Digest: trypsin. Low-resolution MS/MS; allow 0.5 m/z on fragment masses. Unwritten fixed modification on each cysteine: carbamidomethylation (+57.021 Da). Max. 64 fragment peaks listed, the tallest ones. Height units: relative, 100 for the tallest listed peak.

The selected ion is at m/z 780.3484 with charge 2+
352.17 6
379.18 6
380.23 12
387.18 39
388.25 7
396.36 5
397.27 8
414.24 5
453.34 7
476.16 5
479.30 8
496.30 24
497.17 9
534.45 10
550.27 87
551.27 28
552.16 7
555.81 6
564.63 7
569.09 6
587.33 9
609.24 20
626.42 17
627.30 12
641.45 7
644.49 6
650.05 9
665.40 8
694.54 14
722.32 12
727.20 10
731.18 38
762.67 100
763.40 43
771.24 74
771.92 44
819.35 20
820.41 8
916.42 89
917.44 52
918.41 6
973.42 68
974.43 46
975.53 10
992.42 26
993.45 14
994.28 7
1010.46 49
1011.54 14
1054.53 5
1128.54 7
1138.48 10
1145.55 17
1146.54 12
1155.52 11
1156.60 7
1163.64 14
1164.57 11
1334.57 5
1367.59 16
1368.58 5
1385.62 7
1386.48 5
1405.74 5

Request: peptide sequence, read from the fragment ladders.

The neutral mass calculated from the precursor m/z 780.3484 and charge 2+ is 1558.682 Da.

The y series goes from the C-terminus, and its starting value is water plus a proton (19.018):
y? 387.18: +368.16 = a gap, not read here
y? 550.27: +163.09 = Y
y? 665.40: +115.13 = D
y? 722.32: +56.92 = G
y? 819.35: +97.03 = P
y? 916.42: +97.07 = P
y? 973.42: +57.00 = G
y? 1163.64: +190.22 = a gap, not read here
y? 1334.57: +170.93 = a gap that may be G + N (this step gives no order)
y? 1405.74: +71.17 = A
Going from the last y ion to the whole peptide (MH+): 153.95 = a gap that may be G + P (this step gives no order)

Starting from a proton (1.007), the b series reads from the N-terminus:
b? 397.27: +396.26 = a gap, not read here
b? 587.33: +190.06 = a gap, not read here
b? 1010.46: +423.13 = a gap, not read here
b? 1385.62: +375.16 = a gap, not read here
Subtract the last b ion from the whole peptide (MH+, less water): 156.06 = R

Between the cleavages of b 1385.62 and y 387.18, by the precursor mass: 212.10 = a gap that may be D + P, or L/I + V (this step gives no order)

The steps fix <153.95>A<170.93><190.06>GPPGDY<212.10>R, where a mass stands for residues that they leave open.

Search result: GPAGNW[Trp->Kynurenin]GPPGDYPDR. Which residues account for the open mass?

GP weighs 154.074, for the gap of 153.95.
GN weighs 171.064, for the gap of 170.93.
W[Trp->Kynurenin] weighs 190.074, for the gap of 190.06.
PD weighs 212.080, for the gap of 212.10.
Total: 1558.680 Da calculated, 1558.682 Da from the precursor.

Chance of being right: 90%
Annotated peaks: y3 at 387.18 | y4 at 550.27 | y5 at 665.40 | y6 at 722.32 | y7 at 819.35 | y8 at 916.42 | y9 at 973.42 | y10 at 1163.64 | y12 at 1334.57 | y13 at 1405.74 | b5 at 397.27 | b6 at 587.33 | b11 at 1010.46 | b14 at 1385.62 | y13-H2O 2+ at 694.54 | b5-H2O at 379.18 | b5-NH3 at 380.23 | b11-H2O at 992.42 | b12-H2O at 1155.52 | b14-H2O at 1367.59 | y10-H2O or a12 at 1145.55 | precursor-H2O 2+ at 771.24 | y3 iso1 at 388.25 | y4 iso1 at 551.27 | y8 iso1 at 917.44 | y9 iso1 at 974.43 | b11 iso1 at 1011.54 | y10 iso1 at 1164.57 | b14 iso1 at 1386.48